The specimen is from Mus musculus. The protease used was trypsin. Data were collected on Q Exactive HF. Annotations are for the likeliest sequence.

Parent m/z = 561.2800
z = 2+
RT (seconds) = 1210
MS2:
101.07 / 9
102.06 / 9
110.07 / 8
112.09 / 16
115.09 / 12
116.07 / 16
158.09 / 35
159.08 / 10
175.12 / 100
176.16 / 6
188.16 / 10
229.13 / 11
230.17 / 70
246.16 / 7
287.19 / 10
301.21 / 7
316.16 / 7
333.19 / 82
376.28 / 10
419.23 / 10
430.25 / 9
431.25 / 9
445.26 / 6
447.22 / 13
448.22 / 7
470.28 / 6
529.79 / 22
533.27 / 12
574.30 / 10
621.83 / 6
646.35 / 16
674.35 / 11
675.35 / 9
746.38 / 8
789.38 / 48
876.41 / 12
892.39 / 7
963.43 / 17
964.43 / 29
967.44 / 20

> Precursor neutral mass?
It comes to 1120.545 Da, via (m/z − 1.00728) × 2.

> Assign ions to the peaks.
y1 +R: 175.12
y2 +A: 246.16
y3 +S: 333.19
y4 +D: 448.22
y6 +NL: 675.35
b1 +[TMT6plex]-G: 287.19
b2 +C[Carbamidomethyl]: 447.22
b4 +NL: 674.35
b5 +D: 789.38
b6 +S: 876.41
y1-NH3: 158.09
y2-NH3: 229.13
y3-NH3: 316.16
a2: 419.23
a3: 533.27
a4: 646.35
SA internal: 159.08
imm R-NH3: 112.09
tag ion: 230.17

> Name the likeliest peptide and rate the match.
#1 [TMT6plex]-GC[Carbamidomethyl]NLDSAR [90%]

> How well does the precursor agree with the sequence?
We calculate m/z 561.2822, so the error is -3.9 ppm.